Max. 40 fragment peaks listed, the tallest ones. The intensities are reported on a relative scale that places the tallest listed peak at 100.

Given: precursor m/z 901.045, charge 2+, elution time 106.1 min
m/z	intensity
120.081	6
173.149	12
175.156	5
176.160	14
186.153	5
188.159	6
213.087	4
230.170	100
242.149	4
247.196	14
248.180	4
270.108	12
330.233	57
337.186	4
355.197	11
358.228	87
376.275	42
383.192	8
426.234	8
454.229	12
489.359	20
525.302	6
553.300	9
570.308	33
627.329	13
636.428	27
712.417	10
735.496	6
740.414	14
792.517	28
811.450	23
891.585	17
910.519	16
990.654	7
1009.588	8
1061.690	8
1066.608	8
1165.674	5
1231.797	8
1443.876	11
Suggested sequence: (+229.16)-QPDGIAVVGVFLK(+229.16) (60%); (+229.16)-QPDGLAVVGVFLK(+229.16) (35%)
These differ only by I and L, which have the same mass.
Neutral mass: 1800.075 Da
Ions assigned under the best match: [(230.17, "tag ion"), (358.23, "b1+"), (330.23, "a1+"), (376.28, "y1+"), (570.31, "b3+"), (792.52, "y5+"), (636.43, "y3+"), (811.45, "b6+"), (489.36, "y2+"), (891.59, "y6+"), (910.52, "b7+"), (740.41, "b5+"), (627.33, "b4+"), (270.11, "PDG internal"), (454.23, "PDGIA internal"), (1443.88, "y12+"), (712.42, "a5+"), (553.30, "PDGIAV internal"), (1061.69, "y8+"), (1231.80, "y10+"), (1066.61, "b9+"), (1009.59, "b8+"), (383.19, "PDGI internal"), (990.65, "y7+"), (735.50, "y4+"), (120.08, "immonium F"), (1165.67, "b10+"), (242.15, "GIA internal"), (213.09, "PD internal")]

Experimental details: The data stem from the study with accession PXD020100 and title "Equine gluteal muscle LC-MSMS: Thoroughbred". Species sampled: Equus caballus. Snap-frozen gluteus medius lysed in RIPA with protease inhibitors, FASP trypsin digestion, TMT11 labelling, fractionation, 125 min PepMap RSLC nanoLC, Q Exactive HF-X, top-20 HCD (120k MS1, 45k MS2). Experimental condition: strain: Thoroughbred; material: gluteus medius muscle; mixed groups: 5 RER-susceptible and 5 control horses in one TMT11 multiplex. The sample was digested using trypsin.